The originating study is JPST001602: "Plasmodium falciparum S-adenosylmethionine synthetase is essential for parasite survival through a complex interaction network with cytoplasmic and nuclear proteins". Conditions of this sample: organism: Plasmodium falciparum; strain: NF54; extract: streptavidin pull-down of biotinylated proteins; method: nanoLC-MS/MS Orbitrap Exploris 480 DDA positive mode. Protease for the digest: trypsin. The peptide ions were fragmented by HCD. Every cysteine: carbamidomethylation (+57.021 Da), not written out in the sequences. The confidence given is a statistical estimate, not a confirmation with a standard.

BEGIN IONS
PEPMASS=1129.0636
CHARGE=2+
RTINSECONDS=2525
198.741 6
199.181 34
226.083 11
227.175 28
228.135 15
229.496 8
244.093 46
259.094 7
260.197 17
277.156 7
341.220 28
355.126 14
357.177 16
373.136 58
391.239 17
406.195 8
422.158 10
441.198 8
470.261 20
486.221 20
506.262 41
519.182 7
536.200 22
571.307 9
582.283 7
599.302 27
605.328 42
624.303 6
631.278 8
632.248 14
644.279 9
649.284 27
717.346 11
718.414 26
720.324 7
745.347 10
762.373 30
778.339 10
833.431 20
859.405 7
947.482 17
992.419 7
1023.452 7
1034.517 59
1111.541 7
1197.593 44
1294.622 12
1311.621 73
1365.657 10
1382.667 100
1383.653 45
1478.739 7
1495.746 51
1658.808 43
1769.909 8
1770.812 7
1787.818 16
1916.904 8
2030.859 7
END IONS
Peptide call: IINEEYLANYSNDIVDMIK
Certainty: confident, 99%
Mods: none | Monoisotopic mass: 2256.0984 Da | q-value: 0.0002 | Termini: one end was not made by the enzyme | Stretches of unproven order: I18-K19
Fragment matches:
260.20,y2
391.24,y3
506.26,y4
605.33,y5
718.41,y6
833.43,y7
947.48,y8
1034.52,y9
1197.59,y10
1311.62,y11
1382.67,y12
1495.75,y13
1658.81,y14
1787.82,y15
1916.90,y16
227.18,b2
341.22,b3
470.26,b4
599.30,b5
762.37,b6
1294.62,y11-NH3
1365.66,y12-NH3
1478.74,y13-NH3
1770.81,y15-NH3
582.28,b5-NH3
745.35,b6-NH3
199.18,a2
571.31,a5
226.08,int(NE-H2O)
228.14,int(IN)
244.09,int(NE)
259.09,int(EE)
277.16,int(YL)
355.13,int(NEE-H2O)
357.18,int(INE)
373.14,int(NEE)
406.20,int(EYL)
422.16,int(EEY)
486.22,int(INEE)
536.20,int(NEEY)